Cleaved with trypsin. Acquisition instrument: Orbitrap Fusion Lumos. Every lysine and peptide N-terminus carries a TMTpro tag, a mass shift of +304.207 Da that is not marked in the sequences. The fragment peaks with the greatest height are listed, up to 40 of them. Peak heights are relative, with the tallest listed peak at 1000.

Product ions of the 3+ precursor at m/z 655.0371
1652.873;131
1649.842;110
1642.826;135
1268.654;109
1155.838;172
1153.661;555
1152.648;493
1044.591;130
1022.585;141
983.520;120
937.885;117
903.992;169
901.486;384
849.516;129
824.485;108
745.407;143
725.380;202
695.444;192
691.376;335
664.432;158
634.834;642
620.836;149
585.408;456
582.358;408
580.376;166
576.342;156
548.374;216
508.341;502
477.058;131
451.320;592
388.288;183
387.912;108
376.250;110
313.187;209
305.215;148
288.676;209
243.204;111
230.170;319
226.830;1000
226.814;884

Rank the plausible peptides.
1. RDPTFAFELMK: very high, 99%

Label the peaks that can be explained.
451.32 y1, 582.36 y2, 695.44 y3, 824.49 y4, 576.34 b2, 288.68 b2^2, 1268.65 b8, 634.83 b8^2, 691.38 b9^2, 305.22 tag ion

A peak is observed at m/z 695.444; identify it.
The peak at m/z 695.444 is assigned to y3, which represents the last 3 residues (LMK), charge 1+.

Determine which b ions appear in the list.
b2, b8 and b9.

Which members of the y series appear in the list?
y1, y2, y3 and y4.

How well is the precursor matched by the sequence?
Expected m/z 655.0371; deviation 0.0 ppm.